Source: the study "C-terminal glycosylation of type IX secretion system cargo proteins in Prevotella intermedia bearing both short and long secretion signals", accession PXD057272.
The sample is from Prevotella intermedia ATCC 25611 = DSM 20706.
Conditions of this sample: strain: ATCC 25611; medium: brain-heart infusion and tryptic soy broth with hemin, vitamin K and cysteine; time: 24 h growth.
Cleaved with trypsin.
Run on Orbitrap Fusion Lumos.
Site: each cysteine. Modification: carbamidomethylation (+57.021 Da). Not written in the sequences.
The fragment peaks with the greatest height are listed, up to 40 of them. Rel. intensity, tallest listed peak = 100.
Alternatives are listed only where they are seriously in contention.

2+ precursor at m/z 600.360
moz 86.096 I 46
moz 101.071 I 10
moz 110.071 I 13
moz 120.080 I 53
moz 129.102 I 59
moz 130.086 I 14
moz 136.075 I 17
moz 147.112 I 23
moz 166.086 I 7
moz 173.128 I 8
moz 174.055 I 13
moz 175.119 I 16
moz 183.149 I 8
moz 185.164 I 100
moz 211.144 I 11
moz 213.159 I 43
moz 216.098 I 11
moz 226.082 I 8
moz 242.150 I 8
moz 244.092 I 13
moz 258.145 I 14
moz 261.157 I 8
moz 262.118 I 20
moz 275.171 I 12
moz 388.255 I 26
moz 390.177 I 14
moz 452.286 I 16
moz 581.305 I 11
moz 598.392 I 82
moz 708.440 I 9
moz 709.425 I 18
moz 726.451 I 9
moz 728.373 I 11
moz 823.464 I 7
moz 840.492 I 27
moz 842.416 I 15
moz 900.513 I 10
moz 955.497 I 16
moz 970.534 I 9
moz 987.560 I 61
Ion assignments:
* 86.096 = imm L/I
* 101.071 = imm Q
* 120.080 = imm F
* 129.102 = y1-H2O
* 130.086 = y1-NH3
* 147.112 = y1
* 183.149 = internal PI-CO
* 185.164 = a2
* 211.144 = internal PI
* 213.159 = b2
* 242.150 = internal LQ
* 258.145 = y2-NH3
* 262.118 = internal FN
* 275.171 = y2
* 388.255 = y3
* 390.177 = internal FNQ
* 452.286 = internal QPIL
* 598.392 = y5
* 709.425 = y6-NH3
* 726.451 = y6
* 823.464 = y7-NH3
* 840.492 = y7
* 970.534 = y8-NH3
* 987.560 = y8
Suggested sequence: LVFNQPILQK (very strong, 99%)
Modified residues: none; Molecular formula: C57H94N14O14; Theoretical neutral mass: 1198.7074 Da; Intensity explained: 79%; Stretches of unproven order: L1-V2, P6-I7
Likely also present: NELNFGTFTR, charge 2, m/z 599.80; its peaks: y1 175.119, b2 244.092, y5 581.305, y6 728.373, y7 842.416, y8 955.497